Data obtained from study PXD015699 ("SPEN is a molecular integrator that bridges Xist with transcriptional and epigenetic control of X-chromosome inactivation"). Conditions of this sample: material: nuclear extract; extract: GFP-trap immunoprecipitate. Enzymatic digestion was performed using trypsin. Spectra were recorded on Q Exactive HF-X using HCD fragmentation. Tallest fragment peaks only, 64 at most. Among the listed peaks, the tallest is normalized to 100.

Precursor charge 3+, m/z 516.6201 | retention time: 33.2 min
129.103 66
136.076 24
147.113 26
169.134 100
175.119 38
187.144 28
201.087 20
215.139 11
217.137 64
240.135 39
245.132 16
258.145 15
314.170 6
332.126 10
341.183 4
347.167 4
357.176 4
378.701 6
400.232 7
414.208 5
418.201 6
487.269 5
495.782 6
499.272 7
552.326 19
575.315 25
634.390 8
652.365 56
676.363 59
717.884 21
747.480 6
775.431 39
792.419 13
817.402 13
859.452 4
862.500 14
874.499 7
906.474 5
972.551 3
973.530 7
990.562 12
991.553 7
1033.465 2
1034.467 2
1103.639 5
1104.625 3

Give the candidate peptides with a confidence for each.
LMAEIQDLKSKGSK, probability 99%

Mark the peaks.
129.103 = y1-H2O; 217.137 = a2; 652.365 = y12++; 147.113 = y1; 717.884 = y13++; 552.326 = y10++; 245.132 = b2; 862.500 = y8; 990.562 = y9; 332.126 = int. MAE; 634.390 = y6; 973.530 = y9-NH3; 747.480 = y7; 314.170 = int. AEI; 495.782 = y9++; 487.269 = y9-NH3++; 1103.639 = y10; 357.176 = int. IQD; 972.551 = y9-H2O